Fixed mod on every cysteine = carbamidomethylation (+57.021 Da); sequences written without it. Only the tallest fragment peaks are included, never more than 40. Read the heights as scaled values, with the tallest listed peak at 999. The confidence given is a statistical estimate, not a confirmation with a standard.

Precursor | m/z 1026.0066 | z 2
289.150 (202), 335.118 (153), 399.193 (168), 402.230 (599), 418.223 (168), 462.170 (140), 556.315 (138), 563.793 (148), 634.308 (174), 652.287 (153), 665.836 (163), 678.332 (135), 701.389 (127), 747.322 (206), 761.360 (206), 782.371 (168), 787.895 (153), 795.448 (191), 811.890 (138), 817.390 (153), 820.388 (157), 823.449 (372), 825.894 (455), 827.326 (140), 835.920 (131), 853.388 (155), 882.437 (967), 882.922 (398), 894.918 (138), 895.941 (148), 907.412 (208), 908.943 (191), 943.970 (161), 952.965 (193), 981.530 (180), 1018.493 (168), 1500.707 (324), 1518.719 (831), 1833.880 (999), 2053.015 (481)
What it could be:
  ALMHSLGLSAYSGETMLAAQ | very likely
Modifications: none
Explained intensity: 44%
Bond coverage: 9 of 19
Organism: Caulobacter vibrioides
Peaks accounted for: 289.15 y3; 402.23 y4; 563.79 b11-H2O^2; 795.45 a8; 820.39 y8; 823.45 b8; 907.41 y9; 943.97 b19-H2O^2; 952.97 b19^2; 981.53 b10; 1500.71 b15-H2O; 1518.72 b15; 1833.88 b18

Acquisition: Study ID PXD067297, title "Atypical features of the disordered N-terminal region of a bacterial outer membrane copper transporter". The sample is from Caulobacter vibrioides NA1000. Experimental condition: strain: NA1000; medium: PYE. Enzyme: trypsin. Which instrument? timsTOF Pro.